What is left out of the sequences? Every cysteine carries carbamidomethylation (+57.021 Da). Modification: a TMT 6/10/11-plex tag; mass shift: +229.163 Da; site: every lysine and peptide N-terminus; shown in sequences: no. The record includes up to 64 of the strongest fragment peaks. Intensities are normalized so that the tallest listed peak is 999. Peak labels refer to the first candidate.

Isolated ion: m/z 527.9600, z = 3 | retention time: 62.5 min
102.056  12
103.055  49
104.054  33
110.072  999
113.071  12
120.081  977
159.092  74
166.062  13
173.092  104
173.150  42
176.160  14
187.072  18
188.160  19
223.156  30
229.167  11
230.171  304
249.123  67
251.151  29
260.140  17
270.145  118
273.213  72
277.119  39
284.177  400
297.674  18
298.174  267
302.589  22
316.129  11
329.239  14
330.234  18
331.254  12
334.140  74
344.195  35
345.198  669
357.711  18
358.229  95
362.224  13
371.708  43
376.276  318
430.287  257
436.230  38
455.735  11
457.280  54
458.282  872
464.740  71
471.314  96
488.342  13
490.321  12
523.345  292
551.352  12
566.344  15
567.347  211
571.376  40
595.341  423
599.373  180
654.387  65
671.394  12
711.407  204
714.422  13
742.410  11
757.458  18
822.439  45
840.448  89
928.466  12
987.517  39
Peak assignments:
| m/z | ion |
|---|---|
| 376.276 | y1 |
| 523.345 | y2 |
| 654.387 | y3 |
| 711.407 | y4 |
| 840.448 | y5 |
| 987.517 | y6 |
| 345.198 | b1 |
| 458.282 | b2 |
| 595.341 | b3 |
| 298.174 | b3^2 |
| 742.410 | b4 |
| 371.708 | b4^2 |
| 436.230 | b5^2 |
| 928.466 | b6 |
| 464.740 | b6^2 |
| 822.439 | y5-H2O |
| 455.735 | b6-H2O^2 |
| 430.287 | a2 |
| 567.347 | a3 |
| 187.072 | EG internal |
| 223.156 | LH-CO internal |
| 249.123 | FE-CO internal |
| 251.151 | LH internal |
| 277.119 | FE internal |
| 316.129 | FEG-H2O internal |
| 334.140 | FEG internal |
| 102.056 | immonium E |
| 104.054 | immonium M |
| 110.072 | immonium H |
| 120.081 | immonium F |
| 230.171 | cleaved tag |
Shortlist:
1. DLHFEGMFK	high, 90%
PTMs: only the fixed ones | Error: +9.8 ppm | Explained intensity: 80% | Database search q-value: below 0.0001 | Protein's organism: Mus musculus | Residues whose order the peaks leave open: none

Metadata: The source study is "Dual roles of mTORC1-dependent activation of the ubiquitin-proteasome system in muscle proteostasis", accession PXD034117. The sample is from Mus musculus. Sample details: material: skeletal muscle. Enzyme: trypsin. Acquisition was done on Q Exactive HF.